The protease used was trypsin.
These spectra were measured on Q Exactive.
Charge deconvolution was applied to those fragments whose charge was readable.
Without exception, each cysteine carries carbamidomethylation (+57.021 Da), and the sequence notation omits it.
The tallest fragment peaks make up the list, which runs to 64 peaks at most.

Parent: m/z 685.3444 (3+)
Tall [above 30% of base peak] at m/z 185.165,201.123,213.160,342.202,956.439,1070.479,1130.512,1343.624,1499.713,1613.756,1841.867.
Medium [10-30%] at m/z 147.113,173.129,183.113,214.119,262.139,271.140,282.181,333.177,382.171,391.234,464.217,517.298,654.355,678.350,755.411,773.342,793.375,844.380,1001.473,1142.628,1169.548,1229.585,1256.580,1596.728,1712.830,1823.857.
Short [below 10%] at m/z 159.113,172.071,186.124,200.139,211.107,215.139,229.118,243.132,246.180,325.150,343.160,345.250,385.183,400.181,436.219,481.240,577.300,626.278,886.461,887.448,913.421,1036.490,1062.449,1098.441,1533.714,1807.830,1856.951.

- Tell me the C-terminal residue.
  K (lysine).

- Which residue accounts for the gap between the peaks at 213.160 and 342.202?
  They sit 129.042 apart, and that matches glutamate (E) (residue mass 129.043).

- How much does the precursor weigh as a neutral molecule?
  Neutral mass = 3 × (m/z − 1.00728) = 2053.011 Da.

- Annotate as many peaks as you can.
  147.113 y1 +K, 246.180 y2 +V, 345.250 y3 +V, 173.129 y3^2+, 517.298 y5 +GD, 654.355 y6 +H, 755.411 y7 +T, 1001.473 y9 +DM, 1130.512 y10 +E, 1229.585 y11 +V, 1343.624 y12 +N, 1499.713 y14 +GV, 1613.756 y15 +N, 1712.830 y16 +V, 1841.867 y17 +E, 213.160 b2 +VI, 342.202 b3 +E, 1596.728 y15-17, 1823.857 y17-18, 185.165 a2, 172.071 int NG, 186.124 int VN-28, 201.123 int EV-28, 211.107 int EV-18, 214.119 int VN, 215.139 int IE-28, 229.118 int EV, 243.132 int IE, 271.140 int VNG, 325.150 int EVN-18, 343.160 int EVN, 385.183 int NGVN, 400.181 int EVNG

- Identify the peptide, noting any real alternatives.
  1. VIEVNGVNVEDMTHGDVVK: confident

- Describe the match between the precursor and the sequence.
  The calculated m/z comes out at 685.3456, for an error of -1.8 ppm.